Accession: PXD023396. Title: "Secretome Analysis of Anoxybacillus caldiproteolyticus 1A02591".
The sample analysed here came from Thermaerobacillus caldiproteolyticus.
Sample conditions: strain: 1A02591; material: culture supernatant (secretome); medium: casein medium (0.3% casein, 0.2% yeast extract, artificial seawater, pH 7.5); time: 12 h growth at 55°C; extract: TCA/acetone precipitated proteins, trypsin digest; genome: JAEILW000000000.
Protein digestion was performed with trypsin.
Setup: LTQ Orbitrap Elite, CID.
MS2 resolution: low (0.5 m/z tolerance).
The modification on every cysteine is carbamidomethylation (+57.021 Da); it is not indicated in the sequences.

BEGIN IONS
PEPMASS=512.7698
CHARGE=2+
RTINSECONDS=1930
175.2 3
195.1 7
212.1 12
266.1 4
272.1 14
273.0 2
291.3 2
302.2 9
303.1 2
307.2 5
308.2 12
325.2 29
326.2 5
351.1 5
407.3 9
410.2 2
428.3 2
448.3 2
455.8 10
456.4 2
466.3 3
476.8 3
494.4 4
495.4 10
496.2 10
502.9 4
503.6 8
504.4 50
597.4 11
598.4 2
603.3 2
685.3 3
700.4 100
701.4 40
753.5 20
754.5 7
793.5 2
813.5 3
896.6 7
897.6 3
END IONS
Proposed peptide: NPLPHYAGR [confident]
Formula: C46H69N15O12 | Precursor error: +0.0 ppm | Matched intensity: 57% | Backbone bonds with an ion: 7 of 8 | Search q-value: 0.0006 | Source protein: UDP-N-acetylenolpyruvoylglucosamine reductase (murB, A0A7V9Z4T2) | Position in protein: 229-237 | Observed mass: 1023.525 Da
Peak annotations:
mz,ion
175.2,y1
195.1,b2-NH3
212.1,b2
302.2,y5^2+
307.2,b3-H2O
308.2,b3-NH3
325.2,b3
407.3,y7^2+
448.3,y4-H2O
455.8,y8^2+
466.3,y4
603.3,y5
700.4,y6
701.4,y6 iso1
793.5,b7
813.5,y7